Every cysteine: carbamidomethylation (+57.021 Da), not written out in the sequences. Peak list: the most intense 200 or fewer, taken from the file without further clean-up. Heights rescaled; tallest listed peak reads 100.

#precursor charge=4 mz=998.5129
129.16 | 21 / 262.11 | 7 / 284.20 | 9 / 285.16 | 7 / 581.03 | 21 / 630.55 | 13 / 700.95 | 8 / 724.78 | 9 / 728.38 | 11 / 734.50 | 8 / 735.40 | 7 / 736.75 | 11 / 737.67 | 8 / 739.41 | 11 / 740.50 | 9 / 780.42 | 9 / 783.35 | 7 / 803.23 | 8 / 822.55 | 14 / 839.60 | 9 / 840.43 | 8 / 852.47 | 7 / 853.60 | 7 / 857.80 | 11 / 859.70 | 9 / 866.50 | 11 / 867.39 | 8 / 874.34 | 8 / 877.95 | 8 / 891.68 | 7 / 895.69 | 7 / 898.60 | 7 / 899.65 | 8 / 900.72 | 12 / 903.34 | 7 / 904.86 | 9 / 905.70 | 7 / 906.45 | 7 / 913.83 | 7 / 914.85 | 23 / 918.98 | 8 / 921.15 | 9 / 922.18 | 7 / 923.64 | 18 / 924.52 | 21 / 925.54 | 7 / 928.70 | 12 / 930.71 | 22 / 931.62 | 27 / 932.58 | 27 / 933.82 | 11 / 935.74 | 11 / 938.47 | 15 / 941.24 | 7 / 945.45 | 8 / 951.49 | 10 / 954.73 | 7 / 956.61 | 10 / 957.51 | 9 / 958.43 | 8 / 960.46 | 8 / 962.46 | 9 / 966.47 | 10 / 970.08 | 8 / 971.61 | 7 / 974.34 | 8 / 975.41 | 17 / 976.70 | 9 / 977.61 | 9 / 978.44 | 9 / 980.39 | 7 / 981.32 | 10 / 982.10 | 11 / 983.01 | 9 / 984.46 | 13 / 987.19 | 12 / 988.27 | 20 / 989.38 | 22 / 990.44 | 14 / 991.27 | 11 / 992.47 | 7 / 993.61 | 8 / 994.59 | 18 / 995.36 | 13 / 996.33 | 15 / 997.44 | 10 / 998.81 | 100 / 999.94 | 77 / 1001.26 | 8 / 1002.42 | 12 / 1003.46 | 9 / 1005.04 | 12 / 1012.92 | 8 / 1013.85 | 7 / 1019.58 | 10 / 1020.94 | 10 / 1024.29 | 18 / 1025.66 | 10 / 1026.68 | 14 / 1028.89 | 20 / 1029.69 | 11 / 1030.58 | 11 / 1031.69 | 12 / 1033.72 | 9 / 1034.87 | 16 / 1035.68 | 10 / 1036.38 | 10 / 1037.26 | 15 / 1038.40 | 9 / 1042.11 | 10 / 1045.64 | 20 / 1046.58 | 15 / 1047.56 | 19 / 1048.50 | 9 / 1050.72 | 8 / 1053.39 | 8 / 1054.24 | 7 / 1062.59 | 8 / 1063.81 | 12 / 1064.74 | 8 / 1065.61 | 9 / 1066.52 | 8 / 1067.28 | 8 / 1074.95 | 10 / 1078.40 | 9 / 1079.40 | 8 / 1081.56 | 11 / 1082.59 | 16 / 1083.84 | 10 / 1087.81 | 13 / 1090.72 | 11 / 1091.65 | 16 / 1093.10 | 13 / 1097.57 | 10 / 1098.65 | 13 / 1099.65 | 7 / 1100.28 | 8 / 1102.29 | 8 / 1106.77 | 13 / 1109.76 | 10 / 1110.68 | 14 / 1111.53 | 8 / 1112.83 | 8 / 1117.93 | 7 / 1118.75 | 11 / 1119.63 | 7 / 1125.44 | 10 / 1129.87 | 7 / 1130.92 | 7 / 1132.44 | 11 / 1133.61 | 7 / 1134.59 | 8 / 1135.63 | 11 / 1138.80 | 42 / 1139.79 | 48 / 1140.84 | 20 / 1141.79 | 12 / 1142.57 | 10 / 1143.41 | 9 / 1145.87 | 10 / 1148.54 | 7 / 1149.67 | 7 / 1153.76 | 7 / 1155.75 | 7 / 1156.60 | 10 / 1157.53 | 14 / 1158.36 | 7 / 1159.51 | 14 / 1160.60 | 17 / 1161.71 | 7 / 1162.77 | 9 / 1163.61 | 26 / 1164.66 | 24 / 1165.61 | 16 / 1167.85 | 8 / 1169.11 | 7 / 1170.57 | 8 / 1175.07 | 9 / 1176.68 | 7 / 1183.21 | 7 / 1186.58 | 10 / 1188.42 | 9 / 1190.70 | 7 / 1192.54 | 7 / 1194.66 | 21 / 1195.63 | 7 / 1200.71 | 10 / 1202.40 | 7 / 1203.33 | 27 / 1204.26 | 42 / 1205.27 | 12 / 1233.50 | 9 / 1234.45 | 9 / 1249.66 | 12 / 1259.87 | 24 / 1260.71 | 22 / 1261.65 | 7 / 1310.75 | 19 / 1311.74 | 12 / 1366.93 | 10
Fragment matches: 1138.80: y20++, 1203.33: y21++, 931.62: y16++, 1259.87: y22++ or b12+, 989.38: y8+, 581.03: b11++, 129.16: a2+, 988.27: y17++, 1045.64: y18++, 1047.56: b10+, 1160.60: b11+, 990.44: y8+ isotope, 739.41: y6+, 1366.93: y24++, 951.49: b18++, 1065.61: b20++, 1048.50: b10+ isotope, 734.50: b7+, 262.11: y2+, 852.47: y7+, 1161.71: b11+ isotope
First choice: GVQIQAHPSQ[Deamidated]LVLTLEGEDLGELDKAMQHISYLNSR 0.30 or GVQ[Deamidated]IQAHPSQLVLTLEGEDLGELDKAMQHISYLNSR 0.20 or GVQIQAHPSQLVLTLEGEDLGELDKAMQ[Deamidated]HISYLNSR 0.15 or GVQIQ[Deamidated]AHPSQLVLTLEGEDLGELDKAMQHISYLNSR 0.15
Source protein: Calsyntenin-1 (CLSTN1, O94985)
Location: 576-611
Organism: Homo sapiens

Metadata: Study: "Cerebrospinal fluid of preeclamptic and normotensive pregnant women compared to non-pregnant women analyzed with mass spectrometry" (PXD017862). Organism: Homo sapiens. Conditions of this sample: material: cerebrospinal fluid. The protease here was trypsin. Fragmentation was carried out by HCD, with Orbitrap Fusion Lumos as the instrument. The fragment scans are low resolution (about ±0.5 m/z).